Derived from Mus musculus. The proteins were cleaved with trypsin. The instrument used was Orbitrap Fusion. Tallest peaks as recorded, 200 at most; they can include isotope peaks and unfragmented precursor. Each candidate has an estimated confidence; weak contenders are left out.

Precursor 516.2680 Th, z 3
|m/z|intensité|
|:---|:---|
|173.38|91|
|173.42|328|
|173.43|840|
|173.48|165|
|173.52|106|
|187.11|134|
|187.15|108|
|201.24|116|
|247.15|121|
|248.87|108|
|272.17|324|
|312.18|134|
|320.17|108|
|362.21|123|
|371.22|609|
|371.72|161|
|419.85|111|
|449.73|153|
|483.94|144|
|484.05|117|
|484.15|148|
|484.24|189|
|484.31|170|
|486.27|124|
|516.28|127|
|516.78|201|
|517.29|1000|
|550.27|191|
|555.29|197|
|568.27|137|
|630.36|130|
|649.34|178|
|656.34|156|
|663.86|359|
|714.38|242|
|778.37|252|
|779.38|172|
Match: RK(+58.01)PDTIEVQQM(+15.99)K, very weak, 35% / none of these, moderate, 65%
Peak identities:
- 550.27: y4
- 649.34: y5
- 778.37: y6
- 555.29: b4
- 656.34: b5
- 449.73: b7^2+
- 714.38: y6-CH4SO
- 320.17: b5-NH3^2+
- 779.38: y6 iso1